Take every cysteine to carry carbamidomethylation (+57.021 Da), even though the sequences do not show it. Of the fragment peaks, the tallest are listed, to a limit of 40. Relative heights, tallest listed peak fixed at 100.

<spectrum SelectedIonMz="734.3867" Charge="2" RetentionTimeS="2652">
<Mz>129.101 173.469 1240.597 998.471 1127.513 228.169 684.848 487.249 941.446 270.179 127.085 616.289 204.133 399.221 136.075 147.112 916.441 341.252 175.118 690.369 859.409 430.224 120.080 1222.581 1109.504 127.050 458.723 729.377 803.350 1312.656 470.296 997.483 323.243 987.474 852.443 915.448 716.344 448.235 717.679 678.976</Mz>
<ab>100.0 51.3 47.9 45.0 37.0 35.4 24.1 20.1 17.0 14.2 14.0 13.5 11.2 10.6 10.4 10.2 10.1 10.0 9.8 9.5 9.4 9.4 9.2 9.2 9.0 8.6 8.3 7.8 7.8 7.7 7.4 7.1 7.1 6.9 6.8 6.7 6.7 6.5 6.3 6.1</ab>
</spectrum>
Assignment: VKIEGPDIEGPEGK
Estimated probability: 0.99
Chemical formula: C64H106N16O23; Calculated mass: 1466.7617 Da; Measured neutral mass: 1466.759 Da; Stretches of unproven order: P6-D7, P11-E12
What each peak is:
ion	m/z
y1-H2O	129.101
y1	147.112
y2	204.133
b2	228.169
b3-H2O	323.243
b3	341.252
y4	430.224
b4	470.296
y5	487.249
y6	616.289
y13++	684.848
y7	729.377
y9	941.446
y10	998.471
y11-H2O	1109.504
y11	1127.513
y12-H2O	1222.581
y12	1240.597

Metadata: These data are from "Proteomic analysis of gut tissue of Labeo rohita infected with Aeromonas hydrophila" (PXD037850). The sample originates from Labeo rohita. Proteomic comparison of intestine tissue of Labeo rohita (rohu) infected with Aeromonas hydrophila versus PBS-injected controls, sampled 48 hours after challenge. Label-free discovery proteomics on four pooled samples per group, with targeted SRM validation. Recorded for this sample: material: intestine tissue; treatment: vehicle (PBS injection); time: 48 hours post infection. Protease: trypsin. The mass spectrometer used was Orbitrap Fusion, with HCD as the fragmentation method.